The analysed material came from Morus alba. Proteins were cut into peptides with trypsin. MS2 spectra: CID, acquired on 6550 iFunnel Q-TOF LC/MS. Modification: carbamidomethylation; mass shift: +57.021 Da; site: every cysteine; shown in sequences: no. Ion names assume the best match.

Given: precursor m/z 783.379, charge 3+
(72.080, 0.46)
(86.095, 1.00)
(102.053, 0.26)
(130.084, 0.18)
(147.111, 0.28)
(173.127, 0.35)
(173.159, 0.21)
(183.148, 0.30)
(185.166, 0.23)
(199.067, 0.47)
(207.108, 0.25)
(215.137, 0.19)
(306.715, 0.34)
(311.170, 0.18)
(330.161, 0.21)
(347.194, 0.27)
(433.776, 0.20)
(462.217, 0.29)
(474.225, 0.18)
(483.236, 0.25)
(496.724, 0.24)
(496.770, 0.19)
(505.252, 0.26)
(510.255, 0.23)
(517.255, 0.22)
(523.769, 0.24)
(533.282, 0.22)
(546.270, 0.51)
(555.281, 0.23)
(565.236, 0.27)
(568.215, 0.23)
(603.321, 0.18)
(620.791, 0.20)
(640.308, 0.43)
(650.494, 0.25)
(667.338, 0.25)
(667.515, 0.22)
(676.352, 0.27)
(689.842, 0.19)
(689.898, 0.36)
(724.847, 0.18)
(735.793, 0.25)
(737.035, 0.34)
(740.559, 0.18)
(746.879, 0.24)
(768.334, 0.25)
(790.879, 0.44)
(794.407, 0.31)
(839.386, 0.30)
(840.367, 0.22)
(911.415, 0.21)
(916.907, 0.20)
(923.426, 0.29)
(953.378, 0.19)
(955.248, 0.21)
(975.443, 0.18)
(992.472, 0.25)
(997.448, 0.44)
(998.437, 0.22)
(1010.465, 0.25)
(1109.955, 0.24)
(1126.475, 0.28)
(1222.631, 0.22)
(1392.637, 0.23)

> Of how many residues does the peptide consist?
Number of residues: 21.

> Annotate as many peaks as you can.
y1 = 147.111 | y3 = 347.194 | y4 = 510.255 | y6 = 768.334 | y7 = 839.386 | y9 = 997.448 | y10 = 1126.475 | b7 = 794.407 | b9 = 1010.465 | b10(2+) = 555.281 | b11 = 1222.631 | b12(2+) = 676.352 | b15(2+) = 790.879 | y1-17 = 130.084 | y3-17 = 330.161 | b9-18 = 992.472 | b10-18(2+) = 546.270 | b12-18(2+) = 667.338 | a1 = 102.053 | imm V = 72.080 | imm L/I = 86.095

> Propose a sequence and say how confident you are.
1) EHDLSLVESVLESAAEEYAEK: 99%